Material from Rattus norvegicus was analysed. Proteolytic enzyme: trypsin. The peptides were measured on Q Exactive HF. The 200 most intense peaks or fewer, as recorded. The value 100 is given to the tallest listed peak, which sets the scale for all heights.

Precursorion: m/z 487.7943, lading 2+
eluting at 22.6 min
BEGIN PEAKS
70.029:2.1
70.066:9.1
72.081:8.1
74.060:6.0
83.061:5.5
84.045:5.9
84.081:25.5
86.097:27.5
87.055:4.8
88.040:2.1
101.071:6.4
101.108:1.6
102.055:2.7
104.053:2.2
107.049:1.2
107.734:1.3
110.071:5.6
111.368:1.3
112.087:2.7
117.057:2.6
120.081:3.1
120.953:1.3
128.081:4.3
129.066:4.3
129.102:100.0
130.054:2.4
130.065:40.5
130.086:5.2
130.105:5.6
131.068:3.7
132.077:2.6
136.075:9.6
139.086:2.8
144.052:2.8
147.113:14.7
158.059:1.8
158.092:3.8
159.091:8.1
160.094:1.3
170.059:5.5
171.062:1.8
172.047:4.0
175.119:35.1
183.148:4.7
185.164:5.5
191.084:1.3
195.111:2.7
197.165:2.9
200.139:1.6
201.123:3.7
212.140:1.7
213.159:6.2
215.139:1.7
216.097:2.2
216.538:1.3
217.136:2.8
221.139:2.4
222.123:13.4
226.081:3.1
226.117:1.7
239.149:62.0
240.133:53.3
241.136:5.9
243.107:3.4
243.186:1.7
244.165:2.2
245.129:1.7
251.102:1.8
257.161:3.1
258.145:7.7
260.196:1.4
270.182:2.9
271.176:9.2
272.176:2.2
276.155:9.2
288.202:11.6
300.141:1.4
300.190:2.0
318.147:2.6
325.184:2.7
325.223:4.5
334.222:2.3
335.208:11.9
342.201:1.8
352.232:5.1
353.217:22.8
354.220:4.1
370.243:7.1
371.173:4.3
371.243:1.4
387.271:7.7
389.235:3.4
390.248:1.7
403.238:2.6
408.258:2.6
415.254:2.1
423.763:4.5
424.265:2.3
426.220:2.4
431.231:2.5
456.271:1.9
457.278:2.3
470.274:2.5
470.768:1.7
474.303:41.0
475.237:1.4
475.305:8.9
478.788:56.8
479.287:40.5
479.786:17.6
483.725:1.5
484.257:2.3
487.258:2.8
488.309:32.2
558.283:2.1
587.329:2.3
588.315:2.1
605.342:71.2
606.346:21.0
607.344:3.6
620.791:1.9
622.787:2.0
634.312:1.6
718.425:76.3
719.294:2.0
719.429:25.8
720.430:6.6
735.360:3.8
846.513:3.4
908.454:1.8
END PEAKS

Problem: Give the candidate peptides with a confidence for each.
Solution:
1. QKIMSVIR, probability 99%

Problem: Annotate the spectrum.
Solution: 72.081 imm. V, 84.045 imm. Q-NH3, 84.081 imm. K-NH3, 86.097 imm. L/I, 101.071 a1, 101.108 imm. K, 104.053 imm. M, 112.087 imm. R-NH3, 158.092 y1-NH3, 175.119 y1, 185.164 int. VI-CO, 213.159 int. VI, 217.136 int. IM-CO, 239.149 b2-H2O, 240.133 b2-NH3, 241.136 b2-NH3 isotope, 245.129 int. IM, 257.161 b2, 271.176 y2-NH3, 288.202 y2, 300.190 int. SVI, 318.147 int. MSV, 352.232 b3-H2O, 353.217 b3-NH3, 354.220 b3-NH3 isotope, 370.243 b3, 371.243 b3 isotope, 387.271 y3, 415.254 y7-NH3++, 423.763 y7++, 424.265 y7++ isotope, 431.231 int. IMSV, 457.278 y4-NH3, 474.303 y4, 475.305 y4 isotope, 478.788 precursor-H2O++, 479.287 precursor-H2O++ isotope, 479.786 precursor-H2O++ 2nd isotope, 484.257 b4-NH3, 587.329 y5-H2O, 588.315 b5, 605.342 y5, 606.346 y5 isotope, 607.344 y5 2nd isotope, 718.425 y6, 719.429 y6 isotope, 720.430 y6 2nd isotope, 846.513 y7

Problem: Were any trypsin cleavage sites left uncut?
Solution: 1 in total, after K2.